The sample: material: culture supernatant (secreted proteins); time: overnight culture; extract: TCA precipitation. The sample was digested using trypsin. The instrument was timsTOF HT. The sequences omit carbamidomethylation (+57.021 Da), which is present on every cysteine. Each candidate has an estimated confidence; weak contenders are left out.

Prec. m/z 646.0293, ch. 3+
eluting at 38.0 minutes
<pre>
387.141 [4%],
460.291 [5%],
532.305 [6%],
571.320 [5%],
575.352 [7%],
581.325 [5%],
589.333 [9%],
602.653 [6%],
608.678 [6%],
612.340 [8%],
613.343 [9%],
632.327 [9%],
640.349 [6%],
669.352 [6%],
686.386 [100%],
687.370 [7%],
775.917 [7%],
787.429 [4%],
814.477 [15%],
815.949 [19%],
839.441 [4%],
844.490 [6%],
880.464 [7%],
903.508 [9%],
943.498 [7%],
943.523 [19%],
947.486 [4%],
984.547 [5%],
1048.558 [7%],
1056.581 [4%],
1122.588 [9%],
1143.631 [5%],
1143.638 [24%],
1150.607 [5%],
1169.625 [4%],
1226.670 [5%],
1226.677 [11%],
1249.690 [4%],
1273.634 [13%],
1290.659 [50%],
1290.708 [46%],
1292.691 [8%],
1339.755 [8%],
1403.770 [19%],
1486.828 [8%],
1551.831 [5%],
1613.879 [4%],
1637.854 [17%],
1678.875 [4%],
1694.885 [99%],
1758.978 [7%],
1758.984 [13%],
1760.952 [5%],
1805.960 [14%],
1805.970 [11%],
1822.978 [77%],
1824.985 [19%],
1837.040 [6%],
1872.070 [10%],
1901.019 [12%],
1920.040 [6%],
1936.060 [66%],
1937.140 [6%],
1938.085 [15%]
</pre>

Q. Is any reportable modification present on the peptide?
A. Yes. Modification(s): oxidation on M7.

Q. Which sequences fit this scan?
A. {"LKGSFIM(ox)SLEKPETIAR": "99%"}

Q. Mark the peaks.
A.
460.291 y4
589.333 y5
686.386 y6
814.477 y7
943.523 y8
1143.638 y10
1403.770 y12
775.917 y13++
1637.854 y14
1694.885 y15
1822.978 y16
880.464 b8
1122.588 b10
571.320 y5-H2O
669.352 y6-NH3
1226.677 y11-CH4SO
1339.755 y12-CH4SO
1486.828 y13-CH4SO
839.441 y15-NH3++
1758.978 y16-CH4SO
1805.960 y16-NH3
640.349 precursor-NH3+++
1936.060 precursor

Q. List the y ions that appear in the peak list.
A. y4, y5, y6, y7, y8, y10, y12, y13, y14, y15 and y16.

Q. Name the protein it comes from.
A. Insulinase family protein (D1631_15240, A0A3M7TJA9), residues 376 to 392 (other genes whose proteins hold it: 1).

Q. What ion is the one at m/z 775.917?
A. That's y13++ at m/z 775.917, in other words the last 13 residues (FIMSLEKPETIAR), charge 2+.

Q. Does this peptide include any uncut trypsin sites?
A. Missed after K2; count 1.